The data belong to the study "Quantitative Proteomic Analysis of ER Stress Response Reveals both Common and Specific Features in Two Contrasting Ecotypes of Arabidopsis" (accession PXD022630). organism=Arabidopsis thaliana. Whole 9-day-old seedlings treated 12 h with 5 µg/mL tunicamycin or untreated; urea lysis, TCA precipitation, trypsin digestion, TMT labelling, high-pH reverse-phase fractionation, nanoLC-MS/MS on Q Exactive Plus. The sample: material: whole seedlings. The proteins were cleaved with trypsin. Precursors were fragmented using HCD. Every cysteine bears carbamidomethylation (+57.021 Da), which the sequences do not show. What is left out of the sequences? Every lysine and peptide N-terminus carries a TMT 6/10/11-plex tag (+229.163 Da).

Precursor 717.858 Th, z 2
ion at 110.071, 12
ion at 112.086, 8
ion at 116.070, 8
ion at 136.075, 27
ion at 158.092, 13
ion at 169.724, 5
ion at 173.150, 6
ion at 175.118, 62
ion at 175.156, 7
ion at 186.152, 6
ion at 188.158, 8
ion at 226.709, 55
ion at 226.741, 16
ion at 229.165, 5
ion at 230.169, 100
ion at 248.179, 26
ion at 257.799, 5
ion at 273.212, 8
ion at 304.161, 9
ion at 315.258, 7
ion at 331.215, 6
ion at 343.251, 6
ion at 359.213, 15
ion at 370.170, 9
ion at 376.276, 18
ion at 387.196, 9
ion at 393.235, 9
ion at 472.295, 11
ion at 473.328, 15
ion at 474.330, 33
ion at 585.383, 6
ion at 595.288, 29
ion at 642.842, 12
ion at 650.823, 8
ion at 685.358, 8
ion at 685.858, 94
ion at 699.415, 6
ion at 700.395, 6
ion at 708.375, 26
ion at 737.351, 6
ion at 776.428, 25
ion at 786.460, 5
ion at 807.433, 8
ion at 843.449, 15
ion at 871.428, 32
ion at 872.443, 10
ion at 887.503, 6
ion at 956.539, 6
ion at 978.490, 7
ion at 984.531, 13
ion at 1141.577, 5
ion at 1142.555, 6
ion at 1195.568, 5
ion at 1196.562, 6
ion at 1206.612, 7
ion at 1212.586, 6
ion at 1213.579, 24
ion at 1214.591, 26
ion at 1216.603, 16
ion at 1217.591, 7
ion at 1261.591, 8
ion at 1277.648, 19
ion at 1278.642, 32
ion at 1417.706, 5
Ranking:
1. YSDLYLM[+15.9949]ER - very strong
PTMs: oxidation on M7
Explained intensity: 48%
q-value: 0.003
Observed mass: 1433.701 Da
Order taken from the database: S2-D3
Interpreted peaks: [(112.09, "imm R-NH3"), (136.08, "imm Y"), (158.09, "y1-NH3"), (175.12, "y1"), (230.17, "intact tag"), (304.16, "y2"), (387.20, "y3-CH4SO"), (393.24, "b1"), (595.29, "b3"), (685.86, "prec-CH4SO++"), (708.38, "b4"), (776.43, "y6-CH4SO"), (843.45, "a5"), (871.43, "b5"), (872.44, "b5 isotope"), (956.54, "a6"), (978.49, "y8-CH4SO"), (984.53, "b6")]